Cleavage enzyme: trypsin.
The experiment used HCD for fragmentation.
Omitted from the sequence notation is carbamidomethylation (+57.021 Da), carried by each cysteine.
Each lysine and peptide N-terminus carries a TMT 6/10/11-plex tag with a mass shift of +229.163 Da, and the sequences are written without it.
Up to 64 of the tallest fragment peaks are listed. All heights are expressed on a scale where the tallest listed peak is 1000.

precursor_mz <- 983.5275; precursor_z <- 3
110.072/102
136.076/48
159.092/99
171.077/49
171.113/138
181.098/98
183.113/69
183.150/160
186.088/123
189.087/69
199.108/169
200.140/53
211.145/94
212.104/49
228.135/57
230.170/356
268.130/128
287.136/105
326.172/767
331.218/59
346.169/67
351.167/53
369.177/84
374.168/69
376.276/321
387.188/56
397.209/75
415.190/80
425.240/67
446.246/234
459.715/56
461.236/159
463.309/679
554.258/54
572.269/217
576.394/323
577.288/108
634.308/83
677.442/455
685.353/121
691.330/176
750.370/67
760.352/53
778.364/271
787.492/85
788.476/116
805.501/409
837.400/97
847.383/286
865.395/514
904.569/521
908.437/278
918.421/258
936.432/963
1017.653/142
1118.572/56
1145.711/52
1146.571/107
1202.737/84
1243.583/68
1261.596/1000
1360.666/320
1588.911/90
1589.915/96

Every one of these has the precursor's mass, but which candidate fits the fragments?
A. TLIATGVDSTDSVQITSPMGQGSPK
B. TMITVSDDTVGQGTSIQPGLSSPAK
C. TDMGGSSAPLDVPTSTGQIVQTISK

Option: C; peptide: TDMGGSSAPLDVPTSTGQIVQTISK. Ion matches (b and y): 2 for A, 2 for B and 21 for C.

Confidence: 99%
Fragment assignments: 171.077 internal-TS-H2O, 171.113 internal-PT-CO, 181.098 internal-PT-H2O, 183.150 internal-PL-CO, 186.088 internal-GQ, 189.087 internal-TS, 199.108 internal-PT, 200.140 internal-VQ-CO, 211.145 internal-PL, 228.135 internal-VQ, 230.170 cleaved tag, 287.136 internal-TGQ, 326.172 internal-PLD, 331.218 b1+, 374.168 internal-STGQ, 376.276 y1+, 387.188 internal-PTST, 397.209 internal-APLD, 425.240 internal-PLDV, 446.246 b2+, 463.309 y2+, 572.269 internal-PTSTGQ, 576.394 y3+, 577.288 b3+, 634.308 b4+, 677.442 y4+, 691.330 b5+, 750.370 a6+, 760.352 b6-H2O+, 778.364 b6+, 787.492 y5-H2O+, 788.476 y5-NH3+, 805.501 y5+, 837.400 a7+, 847.383 b7-H2O+, 865.395 b7+, 904.569 y6+, 908.437 a8+, 918.421 b8-H2O+, 936.432 b8+, 1017.653 y7+, 1118.572 a10+, 1145.711 y8+, 1146.571 b10+, 1202.737 y9+, 1243.583 b11-H2O+, 1261.596 b11+, 1360.666 b12+, 1588.911 y13+, 1589.915 y13+ isotope